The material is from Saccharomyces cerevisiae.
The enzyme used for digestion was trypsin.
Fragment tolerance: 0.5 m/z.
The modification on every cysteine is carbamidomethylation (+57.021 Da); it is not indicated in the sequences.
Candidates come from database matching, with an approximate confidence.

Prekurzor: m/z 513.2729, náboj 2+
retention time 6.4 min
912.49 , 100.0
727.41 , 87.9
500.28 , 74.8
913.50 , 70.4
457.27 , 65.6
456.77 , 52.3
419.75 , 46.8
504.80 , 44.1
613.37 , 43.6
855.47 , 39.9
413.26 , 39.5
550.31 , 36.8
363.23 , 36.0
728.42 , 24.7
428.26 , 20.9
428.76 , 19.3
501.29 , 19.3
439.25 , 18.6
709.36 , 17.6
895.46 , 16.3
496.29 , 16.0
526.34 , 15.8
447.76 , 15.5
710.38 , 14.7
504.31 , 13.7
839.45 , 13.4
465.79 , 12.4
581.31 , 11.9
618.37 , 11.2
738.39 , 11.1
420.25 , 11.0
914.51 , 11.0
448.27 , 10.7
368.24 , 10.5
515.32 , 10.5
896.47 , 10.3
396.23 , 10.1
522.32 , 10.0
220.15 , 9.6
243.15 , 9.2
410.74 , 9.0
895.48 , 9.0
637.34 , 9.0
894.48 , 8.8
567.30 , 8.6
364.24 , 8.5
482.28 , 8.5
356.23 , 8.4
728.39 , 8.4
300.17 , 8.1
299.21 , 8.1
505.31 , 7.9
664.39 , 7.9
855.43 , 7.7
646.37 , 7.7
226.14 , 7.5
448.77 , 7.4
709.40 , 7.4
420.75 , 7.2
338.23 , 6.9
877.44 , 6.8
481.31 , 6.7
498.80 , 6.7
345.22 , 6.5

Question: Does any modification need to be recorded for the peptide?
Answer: No modifications to list.

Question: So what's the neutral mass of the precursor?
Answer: 1024.531 Da; that is (m/z − 1.00728) times 2.

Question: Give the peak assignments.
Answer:
363.23 → y(3)
500.28 → y(4)
613.37 → y(5)
727.41 → y(6)
855.47 → y(7)
428.26 → y(7)^2+
912.49 → y(8)
456.77 → y(8)^2+
299.21 → b(3)
413.26 → b(4)
526.34 → b(5)
345.22 → y(3)-H2O
482.28 → y(4)-H2O
709.36 → y(6)-H2O
894.48 → y(8)-H2O
895.46 → y(8)-NH3
396.23 → b(4)-NH3
646.37 → b(6)-NH3
504.31 → precursor-H2O^2+
501.29 → y(4) isotope
728.39 → y(6) isotope
913.50 → y(8) isotope

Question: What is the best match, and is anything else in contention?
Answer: LGQNIHSEK - high, 99%

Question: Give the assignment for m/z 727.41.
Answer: Assignment for m/z 727.41: y(6), i.e. the last 6 residues (NIHSEK), charge 1+.

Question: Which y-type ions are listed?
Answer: y3, y4, y5, y6, y7 and y8.

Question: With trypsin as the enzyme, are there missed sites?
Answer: Missed sites: 0.

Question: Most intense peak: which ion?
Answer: The peak at m/z 912.49 is the ion y(8), which here means the last 8 residues (GQNIHSEK), charge 1+.